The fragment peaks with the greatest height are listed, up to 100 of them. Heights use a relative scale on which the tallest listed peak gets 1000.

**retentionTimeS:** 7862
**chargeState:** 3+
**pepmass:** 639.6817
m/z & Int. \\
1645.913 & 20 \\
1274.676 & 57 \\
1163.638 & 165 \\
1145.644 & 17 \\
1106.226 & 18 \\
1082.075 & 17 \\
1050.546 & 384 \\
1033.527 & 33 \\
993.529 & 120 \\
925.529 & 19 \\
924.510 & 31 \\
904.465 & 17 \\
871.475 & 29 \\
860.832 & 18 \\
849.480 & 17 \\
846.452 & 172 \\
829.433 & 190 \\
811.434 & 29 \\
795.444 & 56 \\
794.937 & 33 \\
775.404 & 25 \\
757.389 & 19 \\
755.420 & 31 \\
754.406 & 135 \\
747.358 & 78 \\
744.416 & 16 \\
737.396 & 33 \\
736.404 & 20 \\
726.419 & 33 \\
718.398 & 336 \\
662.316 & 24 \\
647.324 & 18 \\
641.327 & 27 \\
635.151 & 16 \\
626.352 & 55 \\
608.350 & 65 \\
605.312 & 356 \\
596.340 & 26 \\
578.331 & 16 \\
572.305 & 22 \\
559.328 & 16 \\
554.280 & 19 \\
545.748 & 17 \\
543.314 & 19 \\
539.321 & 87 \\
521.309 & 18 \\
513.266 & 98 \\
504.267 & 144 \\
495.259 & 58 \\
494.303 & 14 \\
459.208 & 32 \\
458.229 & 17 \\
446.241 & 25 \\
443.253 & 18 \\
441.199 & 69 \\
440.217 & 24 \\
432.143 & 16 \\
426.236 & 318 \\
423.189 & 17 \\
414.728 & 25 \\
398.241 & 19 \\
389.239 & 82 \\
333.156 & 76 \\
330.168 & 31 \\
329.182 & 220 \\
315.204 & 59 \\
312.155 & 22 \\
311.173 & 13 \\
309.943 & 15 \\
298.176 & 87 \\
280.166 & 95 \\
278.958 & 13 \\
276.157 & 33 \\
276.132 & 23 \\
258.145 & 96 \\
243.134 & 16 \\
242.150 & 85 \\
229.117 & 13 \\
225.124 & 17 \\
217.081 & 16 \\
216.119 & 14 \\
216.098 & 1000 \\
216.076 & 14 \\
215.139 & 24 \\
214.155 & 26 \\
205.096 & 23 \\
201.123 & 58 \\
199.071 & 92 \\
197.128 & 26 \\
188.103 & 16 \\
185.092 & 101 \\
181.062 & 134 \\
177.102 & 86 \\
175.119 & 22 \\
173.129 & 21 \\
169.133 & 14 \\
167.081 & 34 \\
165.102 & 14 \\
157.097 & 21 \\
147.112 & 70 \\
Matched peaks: 147.112 (y1), 157.097 (internal PS-28), 167.081 (internal PS-18), 173.129 (internal SL-28), 177.102 (internal GF-28), 185.092 (internal PS), 188.103 (a2), 197.128 (internal IT-18), 199.071 (b2-17), 201.123 (internal SL), 205.096 (internal GF), 214.155 (internal QI-28), 215.139 (internal IT), 216.098 (b2), 217.081 (internal TD), 225.124 (internal LE-18), 229.117 (internal DL), 242.150 (internal QI), 243.134 (internal LE), 258.145 (y2-18), 276.132 (internal FQ), 276.157 (y2), 280.166 (internal IPS-18), 298.176 (internal IPS), 311.173 (b3-18), 312.155 (b3-17), 329.182 (b3), 330.168 (internal ITD), 333.156 (internal GFQ), 389.239 (y3), 398.241 (a4), 414.728 (y7-18^2), 426.236 (b4), 443.253 (internal ITDL), 446.241 (internal QLGF), 459.208 (internal TDLE), 495.259 (b5-18), 504.267 (y4), 513.266 (b5), 539.321 (internal PSLQL), 596.340 (internal PSLQLG), 605.312 (y5), 608.350 (b6-18), 626.352 (b6), 718.398 (y6), 726.419 (a7), 736.404 (b7-18), 754.406 (b7), 794.937 (y14^2), 795.444 (y14^2 13C), 829.433 (y7-17), 846.452 (y7), 849.480 (b8-18), 924.510 (b9), 993.529 (y8), 1033.527 (y9-17), 1050.546 (y9), 1163.638 (y10), 1274.676 (y11-17)
Ranked matches:
1. SQIPSLQLGFQITDLEK | firm, 99%
Modifications: none
Matched intensity: 84%
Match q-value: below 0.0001
Protein: Putative lactoylglutathione lyase (Bd2520, Q6MK89)
Protein positions: 61-77
Protein's organism: Bdellovibrio bacteriovorus
Neutral mass: 1916.023 Da
Residues the ladder does not order: S1-Q2

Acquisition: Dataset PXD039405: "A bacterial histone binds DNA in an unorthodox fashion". Conditions of this sample: organism: Bdellovibrio bacteriovorus; material: cells; extract: whole cell extract; method: Q Exactive, HCD, 120 min gradient. The proteins had been digested by trypsin. Fragmentation mode: HCD.